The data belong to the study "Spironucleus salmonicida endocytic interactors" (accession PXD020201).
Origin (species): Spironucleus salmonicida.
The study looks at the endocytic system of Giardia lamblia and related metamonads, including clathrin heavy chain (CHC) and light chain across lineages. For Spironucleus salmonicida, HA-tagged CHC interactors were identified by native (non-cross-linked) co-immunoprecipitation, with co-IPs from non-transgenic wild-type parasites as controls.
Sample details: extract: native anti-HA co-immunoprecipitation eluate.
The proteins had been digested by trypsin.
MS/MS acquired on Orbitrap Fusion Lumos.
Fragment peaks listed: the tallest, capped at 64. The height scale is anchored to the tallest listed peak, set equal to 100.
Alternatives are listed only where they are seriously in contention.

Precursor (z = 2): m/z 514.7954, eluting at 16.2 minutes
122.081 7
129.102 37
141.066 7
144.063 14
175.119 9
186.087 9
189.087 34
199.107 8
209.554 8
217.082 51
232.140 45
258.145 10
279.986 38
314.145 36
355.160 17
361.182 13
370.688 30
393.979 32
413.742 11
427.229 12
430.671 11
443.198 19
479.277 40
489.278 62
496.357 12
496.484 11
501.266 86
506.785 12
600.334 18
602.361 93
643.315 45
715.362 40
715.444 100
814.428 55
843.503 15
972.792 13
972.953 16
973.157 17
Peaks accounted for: y1 175.12; b2 186.09; y2 232.14; KE internal 258.15; b3 314.15; y3 361.18; y7-NH3^2 413.74; b4 427.23; y8^2 479.28; y4 489.28; y5 602.36; y6 715.44; y7 843.50
Top hit: ANQLLKEGR (prob. 99%)
PTMs: none
Precursor mass error: -1.2 ppm
Bond coverage: 8 of 8
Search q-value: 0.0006
Protein's organism: Spironucleus salmonicida
Observed mass: 1027.576 Da
Stretches of unproven order: none
Probably co-isolated: SEVDVPEQK, charge 2, m/z 515.76; its peaks: b2 217.08; y4 501.27; y5 600.33; y6 715.36; y7 814.43